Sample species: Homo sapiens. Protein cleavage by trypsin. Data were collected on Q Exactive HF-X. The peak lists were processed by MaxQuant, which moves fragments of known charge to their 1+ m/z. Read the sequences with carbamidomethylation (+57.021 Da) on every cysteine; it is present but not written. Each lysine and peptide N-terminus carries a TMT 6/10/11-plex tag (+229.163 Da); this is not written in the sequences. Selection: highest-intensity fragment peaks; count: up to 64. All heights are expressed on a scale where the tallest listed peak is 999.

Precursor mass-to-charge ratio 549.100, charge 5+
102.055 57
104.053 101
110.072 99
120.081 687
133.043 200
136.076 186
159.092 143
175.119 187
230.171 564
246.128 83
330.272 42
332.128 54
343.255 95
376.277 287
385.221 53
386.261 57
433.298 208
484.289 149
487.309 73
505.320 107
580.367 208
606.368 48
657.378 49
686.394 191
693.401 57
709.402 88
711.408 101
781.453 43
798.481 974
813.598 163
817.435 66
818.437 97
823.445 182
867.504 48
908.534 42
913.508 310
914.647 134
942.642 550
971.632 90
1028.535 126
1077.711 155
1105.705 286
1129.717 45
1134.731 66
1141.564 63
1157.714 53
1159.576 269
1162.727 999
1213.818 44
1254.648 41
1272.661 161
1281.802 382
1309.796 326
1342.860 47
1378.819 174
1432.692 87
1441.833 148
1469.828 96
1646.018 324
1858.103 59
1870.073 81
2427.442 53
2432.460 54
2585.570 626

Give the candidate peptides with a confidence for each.
1) LLKEYGFCIMDN(deam)HKER: secure, 99%

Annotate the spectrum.
1162.727 b6 | 798.481 y4 | 120.081 F immonium | 230.171 whole tag | 942.642 b4 | 1281.802 a7 | 1309.796 b7 | 913.508 y5 | 1105.705 b5 | 1159.576 y7 | 133.043 C(cam) immonium | 175.119 y1 | 136.076 Y immonium | 813.598 b3 | 1272.661 y8 | 1077.711 a5 | 1441.833 a8 | 914.647 a4 | 1028.535 y6 | 104.053 M immonium | 110.072 H immonium | 1469.828 b8 | 343.255 b1 | 1432.692 y9 | 487.309 internal-KE | 1134.731 a6 | 1141.564 y7-H2O | 102.055 E immonium | 781.453 y4-NH3 | 1254.648 y8-H2O

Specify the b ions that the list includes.
b1, b3, b4, b5, b6, b7 and b8.